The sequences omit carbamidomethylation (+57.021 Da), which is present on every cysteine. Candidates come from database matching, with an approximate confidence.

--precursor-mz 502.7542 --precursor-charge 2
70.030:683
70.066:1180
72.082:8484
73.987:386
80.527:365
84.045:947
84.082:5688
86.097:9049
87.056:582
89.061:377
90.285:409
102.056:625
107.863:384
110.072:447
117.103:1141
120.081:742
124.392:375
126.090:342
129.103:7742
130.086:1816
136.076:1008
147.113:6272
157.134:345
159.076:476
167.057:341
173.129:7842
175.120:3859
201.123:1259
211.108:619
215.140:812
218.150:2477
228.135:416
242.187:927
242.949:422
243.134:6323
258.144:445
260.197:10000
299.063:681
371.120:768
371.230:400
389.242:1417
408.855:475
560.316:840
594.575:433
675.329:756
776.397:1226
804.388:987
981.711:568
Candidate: EIQDEELK with an M+1 precursor
P(correct): 30%
Precursor neutral mass: 1003.494 Da (M+1 peak)
Marked peaks: E-H2O immonium at 84.045; K-NH3 immonium at 84.082; L/I immonium at 86.097; a1 at 102.056; y1-H2O at 129.103; y1-NH3 at 130.086; y1 at 147.113; a2 at 215.140; y2-H2O at 242.187; b2 at 243.134; y2 at 260.197; y3-H2O at 371.230; y3 at 389.242

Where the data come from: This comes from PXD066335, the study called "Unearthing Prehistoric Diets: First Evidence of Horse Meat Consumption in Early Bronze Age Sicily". The analysed material came from Homo sapiens. Organic residues scraped from Early Bronze Age (Castelluccian) pottery sherds from a Sicilian hilltop ritual site were analysed by paleoproteomics and lipid GC-MS to identify foods processed in the vessels. A subset of 25 sherds selected by vessel type and context was extracted for proteins and analysed by LC-MS/MS with searches for ancient protein modifications, alongside procedural blanks. Experimental condition: material: pottery residue (ceramic sherd powder); setting: archaeological site, Early Bronze Age ritual enclosure; time: Early Bronze Age (third millennium BCE); extract: sequential acidic and alkaline SDS extraction, pooled. For digestion, trypsin was used. Instrument for these spectra: Q Exactive Plus. Fragment m/z values are singly charged equivalents where a charge could be assigned, and as recorded otherwise.